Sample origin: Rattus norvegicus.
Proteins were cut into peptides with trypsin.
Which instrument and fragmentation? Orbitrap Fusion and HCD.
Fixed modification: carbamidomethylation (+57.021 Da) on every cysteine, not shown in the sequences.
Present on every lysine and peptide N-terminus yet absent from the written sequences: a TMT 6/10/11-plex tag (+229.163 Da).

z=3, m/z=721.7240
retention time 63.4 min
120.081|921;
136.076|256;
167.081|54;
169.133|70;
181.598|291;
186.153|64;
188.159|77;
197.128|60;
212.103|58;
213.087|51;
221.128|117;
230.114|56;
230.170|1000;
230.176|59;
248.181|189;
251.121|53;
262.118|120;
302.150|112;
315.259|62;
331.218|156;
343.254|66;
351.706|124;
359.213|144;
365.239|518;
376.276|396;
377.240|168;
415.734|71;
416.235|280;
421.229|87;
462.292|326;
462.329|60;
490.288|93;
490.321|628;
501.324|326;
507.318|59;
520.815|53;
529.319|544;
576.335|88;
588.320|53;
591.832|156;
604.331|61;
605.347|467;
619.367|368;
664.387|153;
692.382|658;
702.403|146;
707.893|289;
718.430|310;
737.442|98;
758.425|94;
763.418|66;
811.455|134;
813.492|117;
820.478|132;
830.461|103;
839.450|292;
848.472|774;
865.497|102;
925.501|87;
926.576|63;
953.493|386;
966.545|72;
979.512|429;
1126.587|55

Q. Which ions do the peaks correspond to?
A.
120.081  immonium F
230.170  tag ion
376.276  y1
377.240  b1
462.329  a2
490.321  b2
588.320  y3-NH3
605.347  y3
619.367  b3
702.403  b4-H2O
718.430  y4
820.478  a5
830.461  b5-H2O
848.472  b5
865.497  y5
966.545  y6
979.512  b6
1126.587  b7

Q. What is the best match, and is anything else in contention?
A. FIETQMFATFIDNK
Reliability: secure

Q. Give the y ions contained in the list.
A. y1, y3, y4, y5 and y6.